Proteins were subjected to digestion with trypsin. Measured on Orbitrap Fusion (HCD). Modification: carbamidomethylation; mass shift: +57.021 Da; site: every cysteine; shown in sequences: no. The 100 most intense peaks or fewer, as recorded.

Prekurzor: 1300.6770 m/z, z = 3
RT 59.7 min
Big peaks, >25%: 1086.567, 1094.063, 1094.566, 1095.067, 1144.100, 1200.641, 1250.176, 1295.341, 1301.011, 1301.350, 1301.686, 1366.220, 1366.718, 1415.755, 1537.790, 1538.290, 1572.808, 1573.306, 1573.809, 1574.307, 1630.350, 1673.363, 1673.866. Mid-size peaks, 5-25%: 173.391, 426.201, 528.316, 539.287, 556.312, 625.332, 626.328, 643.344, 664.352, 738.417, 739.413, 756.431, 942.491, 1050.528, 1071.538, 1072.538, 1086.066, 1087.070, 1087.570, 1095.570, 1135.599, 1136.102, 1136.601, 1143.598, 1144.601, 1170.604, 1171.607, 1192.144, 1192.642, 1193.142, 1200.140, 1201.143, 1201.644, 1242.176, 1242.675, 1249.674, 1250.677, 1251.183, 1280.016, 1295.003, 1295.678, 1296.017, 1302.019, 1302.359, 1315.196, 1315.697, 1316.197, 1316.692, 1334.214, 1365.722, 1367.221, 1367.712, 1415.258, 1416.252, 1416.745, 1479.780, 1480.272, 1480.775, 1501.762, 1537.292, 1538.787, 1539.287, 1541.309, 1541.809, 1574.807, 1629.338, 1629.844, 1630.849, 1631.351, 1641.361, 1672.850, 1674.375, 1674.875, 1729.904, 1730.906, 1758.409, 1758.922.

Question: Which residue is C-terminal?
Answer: Lysine, K.

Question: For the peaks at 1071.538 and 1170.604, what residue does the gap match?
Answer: The difference is 99.066, which corresponds to valine (V), residue mass 99.068.

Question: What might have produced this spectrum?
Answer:
1. TGINGLSIADEVTMVIVPDLVTAATRPDGTIDLAM[+15.9949]WK	0.99

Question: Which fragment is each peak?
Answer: 1573.306 y29++ 13C | 1573.809 y29++ 13C2 | 1366.220 y25++ 13C | 1366.718 y25++ 13C2 | 1537.790 y28++ 13C | 1094.566 y20++ 13C | 1538.290 y28++ 13C2 | 1574.307 y29++ 13C3 | 1200.641 y22++ 13C | 1415.755 y26++ 13C | 1094.063 y20++ | 1144.100 y21++ 13C | 1295.341 parent-NH3+++ 13C | 1250.176 y23++ 13C | 1630.350 y30++ 13C2 | 1095.067 y20++ 13C2 | 1572.808 y29++ | 1201.143 y22++ 13C2 | 1315.697 y24++ 13C | 1365.722 y25++ | 1416.252 y26++ 13C2 | 1480.272 y27++ 13C | 1367.221 y25++ 13C3 | 1629.844 y30++ 13C | 1200.140 y22++ | 1250.677 y23++ 13C2 | 1295.678 parent-NH3+++ 13C2 | 1480.775 y27++ 13C2 | 1144.601 y21++ 13C2 | 1538.787 y28++ 13C3 | 1316.197 y24++ 13C2 | 1143.598 y21++ | 1249.674 y23++ | 1537.292 y28++ | 1630.849 y30++ 13C3 | 1170.604 b12 | 1672.850 y31++ | 625.332 b7-H2O | 1415.258 y26++ | 738.417 b8-H2O | 1295.003 parent-NH3+++ | 556.312 b6 | 539.287 b6-NH3 | 1315.196 y24++ | 1316.692 y24++ 13C3 | 1479.780 y27++ | 1296.017 parent-NH3+++ 13C3 | 1095.570 y20++ 13C3 | 1201.644 y22++ 13C3 | 1071.538 b11 | 1416.745 y26++ 13C3 | 1629.338 y30++ | 756.431 b8 | 942.491 b10 | 1171.607 b12 13C | 528.316 a6 | 1251.183 y23++ 13C3 | 1501.762 b15 | 426.201 b5-NH3 | 664.352 y5 | 643.344 b7 | 1050.528 y9 | 1072.538 b11 13C

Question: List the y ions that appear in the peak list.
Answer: y5, y9, y20, y21, y22, y23, y24, y25, y26, y27, y28, y29, y30 and y31.